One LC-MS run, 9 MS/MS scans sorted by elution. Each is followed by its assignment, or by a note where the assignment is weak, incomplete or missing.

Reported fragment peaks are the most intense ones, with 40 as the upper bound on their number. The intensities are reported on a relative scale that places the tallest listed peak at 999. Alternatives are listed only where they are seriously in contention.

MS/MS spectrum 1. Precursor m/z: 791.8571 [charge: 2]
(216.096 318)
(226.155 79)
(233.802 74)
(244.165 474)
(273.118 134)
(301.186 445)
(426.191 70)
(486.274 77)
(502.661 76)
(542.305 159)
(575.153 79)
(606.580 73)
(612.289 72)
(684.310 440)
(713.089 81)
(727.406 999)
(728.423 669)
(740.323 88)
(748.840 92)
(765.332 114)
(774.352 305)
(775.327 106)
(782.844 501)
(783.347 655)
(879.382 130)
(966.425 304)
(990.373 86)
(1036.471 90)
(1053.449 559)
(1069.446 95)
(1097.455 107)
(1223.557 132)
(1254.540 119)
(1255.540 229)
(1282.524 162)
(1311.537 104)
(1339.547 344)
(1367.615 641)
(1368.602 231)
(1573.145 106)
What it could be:
- SQGSGLSSGGAGEGQGPK + a sodium ion in place of a proton (+21.982 Da) (site open)	strong
Matched peaks:
  783.35 p-17(2+)
  1367.62 y16
  1053.45 y12
  782.84 p-18(2+)
  244.17 y2
  301.19 y3
  684.31 y16(2+)
  1339.55 b16
  216.10 b2
  966.43 y11
  1282.52 b15
  273.12 b3
  1223.56 y14
  879.38 y10
  1097.46 b13
  1069.45 a13
  226.16 y2-18
  486.27 y5
  612.29 y14(2+)

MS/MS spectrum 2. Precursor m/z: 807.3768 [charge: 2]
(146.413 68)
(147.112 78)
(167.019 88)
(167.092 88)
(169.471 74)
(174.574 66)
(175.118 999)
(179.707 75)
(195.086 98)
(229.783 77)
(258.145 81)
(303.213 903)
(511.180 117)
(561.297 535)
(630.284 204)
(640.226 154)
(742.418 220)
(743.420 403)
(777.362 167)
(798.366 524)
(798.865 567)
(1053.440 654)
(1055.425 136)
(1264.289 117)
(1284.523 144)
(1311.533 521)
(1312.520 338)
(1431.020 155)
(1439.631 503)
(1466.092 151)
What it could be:
- VMEEEGLKDEEKR, carrying a sodium ion in place of a proton (+21.982 Da) at an undetermined site	very weak
Matched peaks:
  175.12 y1
  303.21 y2
  1053.44 b9
  798.87 p-17(2+)
  561.30 y4
  798.37 p-18(2+)
  1311.53 b11
  1439.63 b12
  640.23 b5
  511.18 b4
  258.15 int(EK)

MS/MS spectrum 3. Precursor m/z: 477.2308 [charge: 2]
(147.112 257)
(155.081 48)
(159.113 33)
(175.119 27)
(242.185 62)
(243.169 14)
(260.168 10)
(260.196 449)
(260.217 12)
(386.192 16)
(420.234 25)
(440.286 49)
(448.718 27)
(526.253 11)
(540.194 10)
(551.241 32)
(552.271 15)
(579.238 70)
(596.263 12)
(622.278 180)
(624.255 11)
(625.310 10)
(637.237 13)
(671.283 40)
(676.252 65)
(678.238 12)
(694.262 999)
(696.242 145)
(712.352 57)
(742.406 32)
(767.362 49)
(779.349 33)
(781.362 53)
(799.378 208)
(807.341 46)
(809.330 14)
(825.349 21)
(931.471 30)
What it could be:
- GPSSVEDIK plus a sodium ion in place of a proton (+21.982 Da), site not determined	strong
Matched peaks:
  694.26 b7
  260.20 y2
  147.11 y1
  799.38 y7
  676.25 b7-18
  242.19 y2-18
  712.35 y6
  781.36 y7-18
  155.08 b2
  807.34 b8
  779.35 a8
  448.72 y8(2+)
  243.17 y2-17
  637.24 int(PSSVED(+21.98))
  526.25 y4
  625.31 y5

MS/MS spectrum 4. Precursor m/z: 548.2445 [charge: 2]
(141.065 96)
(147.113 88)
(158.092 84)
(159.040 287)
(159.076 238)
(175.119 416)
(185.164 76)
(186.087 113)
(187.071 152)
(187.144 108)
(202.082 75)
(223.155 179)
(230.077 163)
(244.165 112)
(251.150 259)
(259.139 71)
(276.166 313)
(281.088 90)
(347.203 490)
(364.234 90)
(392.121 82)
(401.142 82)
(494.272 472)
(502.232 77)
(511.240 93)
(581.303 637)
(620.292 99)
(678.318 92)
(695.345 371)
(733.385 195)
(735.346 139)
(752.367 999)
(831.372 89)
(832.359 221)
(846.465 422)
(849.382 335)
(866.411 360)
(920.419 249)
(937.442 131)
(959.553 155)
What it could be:
- (+43.01)-DANGNSFATR	strong
Matched peaks:
  752.37 y7
  581.30 y5
  347.20 y3
  494.27 y4
  175.12 y1
  695.35 y6
  866.41 y8
  849.38 y8-17
  276.17 y2
  159.04 b1
  920.42 y9-17
  230.08 b2
  735.35 y7-17
  937.44 y9
  186.09 int(AN)
  678.32 y6-17
  158.09 y1-17
  401.14 b4
  202.08 a2
  259.14 y2-17

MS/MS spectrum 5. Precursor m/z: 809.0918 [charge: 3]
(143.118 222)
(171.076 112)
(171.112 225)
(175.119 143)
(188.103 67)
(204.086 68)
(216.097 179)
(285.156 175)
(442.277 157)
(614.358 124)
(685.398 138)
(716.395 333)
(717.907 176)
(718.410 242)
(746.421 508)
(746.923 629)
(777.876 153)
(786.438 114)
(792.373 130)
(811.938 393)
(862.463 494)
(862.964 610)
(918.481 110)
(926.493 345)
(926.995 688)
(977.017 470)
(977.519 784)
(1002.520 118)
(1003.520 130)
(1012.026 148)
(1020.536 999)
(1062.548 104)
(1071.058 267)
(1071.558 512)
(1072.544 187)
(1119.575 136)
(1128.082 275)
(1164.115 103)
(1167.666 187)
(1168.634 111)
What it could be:
- VANTSTQTMGPR(+14.02)PAAAATAATPAVR	moderate
Matched peaks:
  1020.54 y21(2+)
  977.52 y20(2+)+i
  927.00 y19(2+)+i
  746.92 y16(2+)+i
  862.96 y18(2+)+i
  1071.56 y22(2+)+i
  746.42 y16(2+)
  862.46 y18(2+)
  977.02 y20(2+)
  811.94 y17(2+)
  926.49 y19(2+)
  1128.08 y23(2+)
  1071.06 y22(2+)
  718.41 y15(2+)+i
  171.11 b2
  143.12 a2
  216.10 int(NT)
  717.91 y15(2+)
  285.16 b3
  442.28 y4
  1012.03 y21-17(2+)
  175.12 y1
  685.40 y7
  1119.58 y23-17(2+)
  614.36 y6
  786.44 y8
  1062.55 y22-17(2+)
  188.10 int(NT-28)

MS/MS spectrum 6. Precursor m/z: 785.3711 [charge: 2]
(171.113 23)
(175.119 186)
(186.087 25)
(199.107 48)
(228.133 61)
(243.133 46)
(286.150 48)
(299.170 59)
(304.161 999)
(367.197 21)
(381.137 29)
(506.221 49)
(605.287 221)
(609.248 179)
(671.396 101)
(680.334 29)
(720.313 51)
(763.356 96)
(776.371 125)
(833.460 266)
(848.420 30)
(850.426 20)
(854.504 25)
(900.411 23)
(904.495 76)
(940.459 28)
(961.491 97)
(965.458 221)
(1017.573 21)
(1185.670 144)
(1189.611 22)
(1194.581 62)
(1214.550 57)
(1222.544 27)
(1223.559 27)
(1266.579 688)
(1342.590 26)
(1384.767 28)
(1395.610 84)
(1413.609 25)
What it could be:
- TGAELDIKDVSDER plus a sodium ion in place of a proton (+21.982 Da), site not determined	strong
Matched peaks:
  304.16 y2
  1266.58 b12
  965.46 b9
  605.29 y5
  175.12 y1
  609.25 b6
  776.37 p-18(2+)
  961.49 y8
  1395.61 b13
  720.31 y6
  506.22 y4
  286.15 y2-18
  381.14 b4
  1189.61 y10
  850.43 b8

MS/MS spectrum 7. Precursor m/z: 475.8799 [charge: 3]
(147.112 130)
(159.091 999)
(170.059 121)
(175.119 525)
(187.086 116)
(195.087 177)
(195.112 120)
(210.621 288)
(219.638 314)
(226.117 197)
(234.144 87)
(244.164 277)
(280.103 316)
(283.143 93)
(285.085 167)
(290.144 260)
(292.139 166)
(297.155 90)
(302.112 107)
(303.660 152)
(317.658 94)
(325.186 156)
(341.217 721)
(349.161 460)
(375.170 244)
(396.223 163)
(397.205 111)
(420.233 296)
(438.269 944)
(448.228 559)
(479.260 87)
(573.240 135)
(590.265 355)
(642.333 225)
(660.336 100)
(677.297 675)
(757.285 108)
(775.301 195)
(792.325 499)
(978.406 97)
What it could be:
- PGHGVWDSNWDR	very strong
Matched peaks:
  159.09 imm W
  677.30 y5
  448.23 b5
  175.12 y1
  792.33 y6
  349.16 b4
  590.27 y4
  420.23 a5
  290.14 y2
  375.17 b7(2+)
  775.30 y6-17
  195.09 int(GH)
  292.14 b3
  573.24 y4-17
  302.11 int(WD)
  978.41 y7
  317.66 b6(2+)

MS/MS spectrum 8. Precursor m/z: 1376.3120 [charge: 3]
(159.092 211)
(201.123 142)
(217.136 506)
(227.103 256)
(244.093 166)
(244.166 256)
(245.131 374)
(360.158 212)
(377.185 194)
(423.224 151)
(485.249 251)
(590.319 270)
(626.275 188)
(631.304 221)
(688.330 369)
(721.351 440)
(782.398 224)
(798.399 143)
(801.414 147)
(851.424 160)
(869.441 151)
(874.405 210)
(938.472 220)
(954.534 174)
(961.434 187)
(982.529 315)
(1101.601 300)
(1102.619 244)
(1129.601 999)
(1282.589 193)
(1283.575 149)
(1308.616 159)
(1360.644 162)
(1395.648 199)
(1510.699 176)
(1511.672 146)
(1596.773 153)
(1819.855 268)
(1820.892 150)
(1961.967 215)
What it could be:
- MLDQPFM(+15.99)TDIIEASSISHMPQLIDIYSASWGPTDNGK via the M+2 peak	very weak
- MLDQPFMTDIIEASSISHM(+15.99)PQ(+0.98)LIDIYSASWGPTDNGK via the M+1 peak	very weak
- MLDQ(+0.98)PFMTDIIEASSISHM(+15.99)PQLIDIYSASWGPTDNGK via the M+1 peak	very weak
- MLDQPFMTDIIEASSISHM(+15.99)PQLIDIYSASWGPTDNGK via the M+2 peak	very weak
Matched peaks (top candidate):
  217.14 a2
  245.13 b2
  688.33 y7
  631.30 y6
  1961.97 y18
  360.16 b3
  159.09 imm W
  874.41 y8
  1395.65 y13
  1282.59 y12
  961.43 y9
  1510.70 y14

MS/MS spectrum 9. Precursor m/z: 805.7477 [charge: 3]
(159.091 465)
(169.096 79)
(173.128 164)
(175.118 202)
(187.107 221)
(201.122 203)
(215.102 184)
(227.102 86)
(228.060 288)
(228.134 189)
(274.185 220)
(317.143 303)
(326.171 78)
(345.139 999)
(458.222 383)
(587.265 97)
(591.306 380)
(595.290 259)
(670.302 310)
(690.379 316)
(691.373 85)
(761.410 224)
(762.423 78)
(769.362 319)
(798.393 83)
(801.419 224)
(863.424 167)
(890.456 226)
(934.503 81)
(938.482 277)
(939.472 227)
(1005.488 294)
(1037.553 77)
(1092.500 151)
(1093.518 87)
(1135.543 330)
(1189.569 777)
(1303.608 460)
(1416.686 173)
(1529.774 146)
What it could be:
- (+43.01)-SDVLETVVLINPSDEAVSTEVR	strong
Matched peaks:
  345.14 b3
  1189.57 y11
  1303.61 y12
  458.22 b4
  591.31 y5
  769.36 b7-18
  690.38 y6
  670.30 b6-18
  317.14 a3
  1005.49 y9
  228.06 b2-18
  595.29 y11(2+)
  890.46 y8
  761.41 y7
  187.11 int(VS)
  274.19 y2
  201.12 int(TV)
  175.12 y1
  228.13 int(IN)
  215.10 int(DV)
  1416.69 y13
  173.13 int(TV-28)
  1092.50 y10
  1529.77 y14
  587.27 b5
  169.10 int(VS-18)

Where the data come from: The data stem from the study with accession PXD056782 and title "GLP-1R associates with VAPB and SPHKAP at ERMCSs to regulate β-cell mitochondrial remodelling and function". Organism: Rattus norvegicus. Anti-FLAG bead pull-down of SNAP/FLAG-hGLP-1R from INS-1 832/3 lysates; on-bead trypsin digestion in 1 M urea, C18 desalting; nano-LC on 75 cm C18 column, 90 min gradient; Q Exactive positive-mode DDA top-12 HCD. Sample details: material: beta cell line (insulinoma cells); extract: anti-FLAG co-immunoprecipitate, on-bead tryptic digest. The digestion used trypsin. The peptide ions were fragmented by HCD; the mass spectrometer was Q Exactive.